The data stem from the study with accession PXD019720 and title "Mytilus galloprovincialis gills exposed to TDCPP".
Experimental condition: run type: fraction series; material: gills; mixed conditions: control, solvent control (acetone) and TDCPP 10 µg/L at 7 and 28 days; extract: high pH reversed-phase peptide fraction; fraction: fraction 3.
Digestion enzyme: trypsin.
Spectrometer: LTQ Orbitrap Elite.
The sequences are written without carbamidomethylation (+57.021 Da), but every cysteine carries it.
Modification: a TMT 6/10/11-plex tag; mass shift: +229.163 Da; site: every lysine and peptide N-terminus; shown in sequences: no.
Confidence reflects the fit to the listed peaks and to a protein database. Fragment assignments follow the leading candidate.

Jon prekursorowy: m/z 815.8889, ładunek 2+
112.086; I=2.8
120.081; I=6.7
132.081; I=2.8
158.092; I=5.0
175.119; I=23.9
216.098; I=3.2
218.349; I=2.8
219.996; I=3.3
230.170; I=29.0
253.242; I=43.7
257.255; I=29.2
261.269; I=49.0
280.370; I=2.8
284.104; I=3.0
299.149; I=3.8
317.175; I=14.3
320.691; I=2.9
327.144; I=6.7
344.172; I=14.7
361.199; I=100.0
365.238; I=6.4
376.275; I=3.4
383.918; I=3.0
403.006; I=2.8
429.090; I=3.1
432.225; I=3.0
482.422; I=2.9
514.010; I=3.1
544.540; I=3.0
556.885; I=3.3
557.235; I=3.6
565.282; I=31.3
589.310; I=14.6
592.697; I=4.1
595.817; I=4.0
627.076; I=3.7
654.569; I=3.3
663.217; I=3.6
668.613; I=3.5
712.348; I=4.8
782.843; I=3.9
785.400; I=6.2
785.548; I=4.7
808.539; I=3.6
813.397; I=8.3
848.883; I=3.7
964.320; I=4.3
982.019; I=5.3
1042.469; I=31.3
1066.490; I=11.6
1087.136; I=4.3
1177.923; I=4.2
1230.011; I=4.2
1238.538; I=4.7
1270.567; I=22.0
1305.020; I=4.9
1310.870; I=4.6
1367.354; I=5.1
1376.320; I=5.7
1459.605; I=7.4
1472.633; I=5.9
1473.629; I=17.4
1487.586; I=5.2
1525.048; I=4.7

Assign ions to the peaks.
y1 +R = 175.119, y2 +W = 361.199, y4 +ID = 589.310, y8 = 1066.490, y10 +GD = 1238.538, b3 +YGD = 565.282, b4 +F = 712.348, b5 +T = 813.397, b7 +ND = 1042.469, b9 +ID = 1270.567, y1-NH3 = 158.092, y2-NH3 = 344.172, a1 = 365.238, a5 = 785.400, int(TN) = 216.098, R-NH3 immonium = 112.086, F immonium = 120.081, intact tag = 230.170

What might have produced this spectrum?
YGDFTNDIDWR
Chance of being right: 0.99

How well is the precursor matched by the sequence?
Referenced to the computed m/z of 815.8886, the error is +0.4 ppm.

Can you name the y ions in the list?
y1, y2, y4, y8 and y10.

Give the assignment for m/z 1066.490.
m/z 1066.490 is y8: the last 8 residues (FTNDIDWR), charge 1+.